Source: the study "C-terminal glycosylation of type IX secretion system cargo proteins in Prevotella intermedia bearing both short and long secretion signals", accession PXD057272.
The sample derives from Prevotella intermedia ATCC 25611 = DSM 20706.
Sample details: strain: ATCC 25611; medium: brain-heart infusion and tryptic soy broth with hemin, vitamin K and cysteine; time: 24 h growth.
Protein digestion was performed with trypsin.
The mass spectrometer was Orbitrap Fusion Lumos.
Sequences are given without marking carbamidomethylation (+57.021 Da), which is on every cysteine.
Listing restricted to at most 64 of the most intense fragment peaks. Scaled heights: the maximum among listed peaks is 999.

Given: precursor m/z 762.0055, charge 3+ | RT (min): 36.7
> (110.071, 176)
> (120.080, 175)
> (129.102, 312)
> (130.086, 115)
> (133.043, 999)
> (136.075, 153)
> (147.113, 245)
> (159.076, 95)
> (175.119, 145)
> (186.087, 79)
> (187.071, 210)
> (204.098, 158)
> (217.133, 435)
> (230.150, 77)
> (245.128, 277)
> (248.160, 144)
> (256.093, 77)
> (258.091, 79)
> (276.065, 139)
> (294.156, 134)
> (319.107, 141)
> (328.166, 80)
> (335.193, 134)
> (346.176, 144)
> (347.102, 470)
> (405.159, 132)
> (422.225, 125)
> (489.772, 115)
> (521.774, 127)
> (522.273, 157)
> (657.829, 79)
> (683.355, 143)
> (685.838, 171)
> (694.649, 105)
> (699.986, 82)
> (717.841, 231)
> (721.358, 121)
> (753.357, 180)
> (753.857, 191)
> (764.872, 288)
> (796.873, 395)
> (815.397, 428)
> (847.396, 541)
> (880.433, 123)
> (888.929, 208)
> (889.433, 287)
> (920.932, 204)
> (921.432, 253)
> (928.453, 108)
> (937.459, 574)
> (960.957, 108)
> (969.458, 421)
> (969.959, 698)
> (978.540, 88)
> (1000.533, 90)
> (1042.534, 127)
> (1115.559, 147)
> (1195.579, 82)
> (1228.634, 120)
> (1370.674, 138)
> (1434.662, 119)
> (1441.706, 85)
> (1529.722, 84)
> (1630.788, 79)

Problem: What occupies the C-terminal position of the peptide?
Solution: Lysine (K).

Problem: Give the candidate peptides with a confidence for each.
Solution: {"ADCPFTSAGGYDGRFM[+15.9949]LSSTK": "high, 99%"}

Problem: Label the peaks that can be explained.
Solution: y1+ (147.113), y2+ (248.160), y3+ (335.193), y4+ (422.225), y9+ (1042.534), y9++ (521.774), y13+ (1434.662), y13++ (717.841), y14++ (753.357), y15++ (796.873), y16++ (847.396), y17++ (920.932), y18++ (969.458), y19+++ (699.986), b2+ (187.071), b3+ (347.102), y1-H2O+ (129.102), y1-NH3+ (130.086), y2-H2O+ (230.150), y9-CH4SO+ (978.540), y9-CH4SO++ (489.772), y13-CH4SO+ (1370.674), y13-CH4SO++ (685.838), y14-CH4SO+ (1441.706), y14-CH4SO++ (721.358), y15-CH4SO++ (764.872), y16-CH4SO++ (815.397), y17-CH4SO++ (888.929), y18-CH4SO++ (937.459), a2+ (159.076), a3+ (319.107), internal AGG (186.087), internal PFT-H2O (328.166), internal PFT (346.176), internal CPF (405.159), immonium F (120.080), immonium C(cam) (133.043), immonium Y (136.075), y9++ isotope (522.273), y14++ isotope (753.857), y17-CH4SO++ isotope (889.433), y17++ isotope (921.432), y18++ isotope (969.959)